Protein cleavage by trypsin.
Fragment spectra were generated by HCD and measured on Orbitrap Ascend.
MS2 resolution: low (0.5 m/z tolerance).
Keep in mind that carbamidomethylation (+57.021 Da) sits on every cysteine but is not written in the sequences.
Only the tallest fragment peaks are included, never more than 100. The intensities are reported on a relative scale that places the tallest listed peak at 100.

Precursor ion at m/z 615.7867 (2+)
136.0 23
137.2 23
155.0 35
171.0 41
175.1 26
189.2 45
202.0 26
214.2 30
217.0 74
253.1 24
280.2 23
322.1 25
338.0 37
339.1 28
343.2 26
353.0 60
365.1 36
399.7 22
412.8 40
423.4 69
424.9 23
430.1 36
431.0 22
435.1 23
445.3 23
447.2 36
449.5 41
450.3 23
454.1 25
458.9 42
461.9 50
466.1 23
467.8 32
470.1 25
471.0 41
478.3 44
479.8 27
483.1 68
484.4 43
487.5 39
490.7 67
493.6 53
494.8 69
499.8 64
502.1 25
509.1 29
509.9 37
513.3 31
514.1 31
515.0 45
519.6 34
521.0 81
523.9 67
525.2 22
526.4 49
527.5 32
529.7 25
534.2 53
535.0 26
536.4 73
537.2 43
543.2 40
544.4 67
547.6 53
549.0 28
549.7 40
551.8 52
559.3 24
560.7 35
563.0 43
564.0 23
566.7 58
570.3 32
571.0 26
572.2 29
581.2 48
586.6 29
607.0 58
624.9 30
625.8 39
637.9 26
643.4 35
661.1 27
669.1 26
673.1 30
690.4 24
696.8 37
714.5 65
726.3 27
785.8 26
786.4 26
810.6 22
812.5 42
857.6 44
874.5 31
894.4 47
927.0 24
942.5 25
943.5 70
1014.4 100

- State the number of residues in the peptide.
  Length: 12 residues.

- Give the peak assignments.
  y1 at 155.0, y3 at 343.2, y4 at 430.1, y5 at 544.4, y6 at 643.4, y7 at 714.5, y9 at 943.5, y10 at 1014.4, y11^2 at 572.2, b2 at 217.0, y1-H2O at 137.2, a2 at 189.2, p-H2O^2 at 607.0

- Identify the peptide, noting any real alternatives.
  SEANDAVNSSTK(+8.01)
P(correct): 99%
Lower-ranked matches: none found